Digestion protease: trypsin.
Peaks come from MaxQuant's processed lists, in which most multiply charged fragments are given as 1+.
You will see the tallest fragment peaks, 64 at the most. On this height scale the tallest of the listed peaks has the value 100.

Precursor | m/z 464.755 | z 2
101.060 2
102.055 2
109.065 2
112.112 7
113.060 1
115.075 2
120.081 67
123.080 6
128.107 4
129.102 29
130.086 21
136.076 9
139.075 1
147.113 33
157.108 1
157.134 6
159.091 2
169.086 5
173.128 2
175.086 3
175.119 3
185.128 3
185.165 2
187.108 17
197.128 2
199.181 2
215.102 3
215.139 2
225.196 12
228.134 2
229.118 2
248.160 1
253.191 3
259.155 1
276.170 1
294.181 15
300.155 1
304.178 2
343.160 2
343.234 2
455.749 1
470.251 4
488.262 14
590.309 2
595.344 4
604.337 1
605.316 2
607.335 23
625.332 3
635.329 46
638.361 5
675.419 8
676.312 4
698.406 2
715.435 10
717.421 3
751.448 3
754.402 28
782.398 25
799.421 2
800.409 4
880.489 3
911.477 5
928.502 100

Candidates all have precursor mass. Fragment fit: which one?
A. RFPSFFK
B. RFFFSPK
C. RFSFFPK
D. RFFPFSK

The answer is A. Matched b and y ion counts: 7 for A, 4 for B, 4 for C and 4 for D.

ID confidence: good
Ions assigned: 147.113 y1+ +K, 294.181 y2+ +F, 625.332 y5+ +PSF, 304.178 b2+ +RF, 488.262 b4+ +PS, 635.329 b5+ +F, 782.398 b6+ +F, 129.102 y1-H2O+, 130.086 y1-NH3+, 276.170 y2-H2O+, 470.251 b4-H2O+, 607.335 a5+, 754.402 a6+, 455.749 parent-H2O++, 928.502 parent+, 120.081 imm(F)